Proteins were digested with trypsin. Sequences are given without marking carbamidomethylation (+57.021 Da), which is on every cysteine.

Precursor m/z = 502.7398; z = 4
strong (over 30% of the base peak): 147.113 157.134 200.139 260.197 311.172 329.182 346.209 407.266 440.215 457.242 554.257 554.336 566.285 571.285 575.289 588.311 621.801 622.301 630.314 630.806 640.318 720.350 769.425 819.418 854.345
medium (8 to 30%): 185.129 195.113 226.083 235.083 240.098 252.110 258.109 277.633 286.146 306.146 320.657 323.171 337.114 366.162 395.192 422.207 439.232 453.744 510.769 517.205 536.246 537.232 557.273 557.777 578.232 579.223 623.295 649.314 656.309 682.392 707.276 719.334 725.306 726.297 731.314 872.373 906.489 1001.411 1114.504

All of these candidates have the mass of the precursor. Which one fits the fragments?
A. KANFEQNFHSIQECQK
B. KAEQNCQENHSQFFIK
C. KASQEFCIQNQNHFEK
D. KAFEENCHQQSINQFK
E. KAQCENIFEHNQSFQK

Option B, KAEQNCQENHSQFFIK.

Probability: 99%
Annotated peaks: 147.113 (y1); 260.197 (y2); 407.266 (y3); 554.336 (y4); 682.392 (y5); 769.425 (y6); 906.489 (y7); 453.744 (y7^2); 510.769 (y8^2); 575.289 (y9^2); 719.334 (y11^2); 200.139 (b2); 329.182 (b3); 457.242 (b4); 571.285 (b5); 286.146 (b5^2); 731.314 (b6); 366.162 (b6^2); 566.285 (y9-H2O^2); 630.314 (y10-H2O^2); 630.806 (y10-NH3^2); 311.172 (b3-H2O); 439.232 (b4-H2O); 440.215 (b4-NH3); 554.257 (b5-NH3); 277.633 (b5-NH3^2); 240.098 (EQ-H2O internal); 252.110 (NH internal); 258.109 (EQ internal)